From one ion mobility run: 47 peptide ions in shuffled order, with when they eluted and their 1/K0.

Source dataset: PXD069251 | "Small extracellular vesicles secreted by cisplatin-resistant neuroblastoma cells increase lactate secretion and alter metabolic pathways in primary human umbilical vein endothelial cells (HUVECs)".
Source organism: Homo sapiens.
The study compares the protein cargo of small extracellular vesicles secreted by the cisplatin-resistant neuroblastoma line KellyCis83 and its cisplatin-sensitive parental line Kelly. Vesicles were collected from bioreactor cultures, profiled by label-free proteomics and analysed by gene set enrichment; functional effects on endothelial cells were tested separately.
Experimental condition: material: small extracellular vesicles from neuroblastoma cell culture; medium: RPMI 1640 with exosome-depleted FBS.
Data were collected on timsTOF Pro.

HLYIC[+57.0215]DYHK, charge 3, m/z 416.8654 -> 1/K0 0.737, RT 13.7 min
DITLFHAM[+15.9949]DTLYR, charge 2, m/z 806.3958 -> 1/K0 1.072, RT 36.5 min
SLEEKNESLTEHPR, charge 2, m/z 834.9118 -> 1/K0 1.062, RT 10.7 min
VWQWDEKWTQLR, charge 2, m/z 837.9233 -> 1/K0 1.098, RT 38.1 min
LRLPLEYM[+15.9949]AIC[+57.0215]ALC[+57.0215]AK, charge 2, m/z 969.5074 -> 1/K0 1.165, RT 42.5 min
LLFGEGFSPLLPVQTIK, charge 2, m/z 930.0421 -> 1/K0 1.129, RT 56.8 min
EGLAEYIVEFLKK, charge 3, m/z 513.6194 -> 1/K0 0.801, RT 55.0 min
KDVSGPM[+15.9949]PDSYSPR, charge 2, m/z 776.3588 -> 1/K0 0.990, RT 12.8 min
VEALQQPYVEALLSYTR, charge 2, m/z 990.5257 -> 1/K0 1.155, RT 51.7 min
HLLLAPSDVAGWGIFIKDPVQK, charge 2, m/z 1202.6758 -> 1/K0 1.341, RT 48.4 min
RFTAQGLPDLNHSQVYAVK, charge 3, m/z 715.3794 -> 1/K0 0.977, RT 28.7 min
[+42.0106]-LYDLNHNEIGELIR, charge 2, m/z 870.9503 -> 1/K0 1.101, RT 45.0 min
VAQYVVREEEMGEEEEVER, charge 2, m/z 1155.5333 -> 1/K0 1.218, RT 25.0 min
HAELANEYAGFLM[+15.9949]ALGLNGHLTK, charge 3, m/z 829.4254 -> 1/K0 1.068, RT 49.2 min
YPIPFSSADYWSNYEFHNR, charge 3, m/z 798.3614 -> 1/K0 0.992, RT 44.0 min
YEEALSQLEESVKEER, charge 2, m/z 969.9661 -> 1/K0 1.172, RT 32.6 min
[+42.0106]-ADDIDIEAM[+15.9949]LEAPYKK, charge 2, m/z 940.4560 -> 1/K0 1.170, RT 40.7 min
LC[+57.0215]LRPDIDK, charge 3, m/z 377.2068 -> 1/K0 0.749, RT 20.3 min
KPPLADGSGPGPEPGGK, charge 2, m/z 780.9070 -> 1/K0 1.030, RT 12.9 min
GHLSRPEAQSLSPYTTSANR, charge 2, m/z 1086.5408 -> 1/K0 1.193, RT 17.1 min
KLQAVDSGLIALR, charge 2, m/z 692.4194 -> 1/K0 0.989, RT 30.7 min
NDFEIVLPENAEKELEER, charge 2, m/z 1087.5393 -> 1/K0 1.241, RT 41.4 min
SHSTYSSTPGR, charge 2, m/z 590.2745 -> 1/K0 0.876, RT 8.9 min
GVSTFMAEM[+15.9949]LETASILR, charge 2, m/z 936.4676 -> 1/K0 1.134, RT 47.9 min
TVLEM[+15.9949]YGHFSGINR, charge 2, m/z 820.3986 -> 1/K0 1.083, RT 28.5 min
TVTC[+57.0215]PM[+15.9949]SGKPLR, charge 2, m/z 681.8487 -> 1/K0 0.946, RT 10.5 min
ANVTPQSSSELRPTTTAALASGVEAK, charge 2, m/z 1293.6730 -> 1/K0 1.279, RT 27.3 min
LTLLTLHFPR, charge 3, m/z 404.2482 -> 1/K0 0.758, RT 41.7 min
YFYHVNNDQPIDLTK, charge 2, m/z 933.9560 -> 1/K0 1.116, RT 29.4 min
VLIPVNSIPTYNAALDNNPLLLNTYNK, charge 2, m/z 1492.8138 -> 1/K0 1.391, RT 54.4 min
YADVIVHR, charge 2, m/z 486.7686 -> 1/K0 0.822, RT 14.3 min
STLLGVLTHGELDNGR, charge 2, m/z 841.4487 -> 1/K0 1.140, RT 39.5 min
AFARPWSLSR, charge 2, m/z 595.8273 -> 1/K0 0.924, RT 24.1 min
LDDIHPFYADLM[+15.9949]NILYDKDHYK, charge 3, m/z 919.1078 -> 1/K0 0.986, RT 45.0 min
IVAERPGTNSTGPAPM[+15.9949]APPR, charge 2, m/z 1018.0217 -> 1/K0 1.147, RT 15.6 min
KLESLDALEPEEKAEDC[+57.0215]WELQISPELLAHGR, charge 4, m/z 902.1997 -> 1/K0 1.073, RT 44.9 min
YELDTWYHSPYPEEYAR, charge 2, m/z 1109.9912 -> 1/K0 1.192, RT 36.0 min
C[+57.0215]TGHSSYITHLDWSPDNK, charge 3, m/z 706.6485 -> 1/K0 0.880, RT 24.4 min
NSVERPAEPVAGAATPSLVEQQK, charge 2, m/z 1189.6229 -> 1/K0 1.219, RT 24.2 min
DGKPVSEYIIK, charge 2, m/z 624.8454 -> 1/K0 0.939, RT 22.4 min
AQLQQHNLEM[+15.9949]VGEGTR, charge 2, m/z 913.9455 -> 1/K0 1.094, RT 16.1 min
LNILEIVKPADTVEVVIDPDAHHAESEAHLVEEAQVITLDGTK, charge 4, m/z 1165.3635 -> 1/K0 1.194, RT 52.4 min
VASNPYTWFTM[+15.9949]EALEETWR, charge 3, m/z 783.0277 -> 1/K0 0.973, RT 56.5 min
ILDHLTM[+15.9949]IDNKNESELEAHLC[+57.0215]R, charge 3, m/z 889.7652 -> 1/K0 1.098, RT 30.2 min
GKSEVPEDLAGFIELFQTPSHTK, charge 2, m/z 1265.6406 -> 1/K0 1.293, RT 50.5 min
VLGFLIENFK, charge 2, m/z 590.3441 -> 1/K0 0.918, RT 47.1 min
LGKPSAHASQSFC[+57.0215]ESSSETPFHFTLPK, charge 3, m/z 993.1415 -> 1/K0 1.132, RT 31.5 min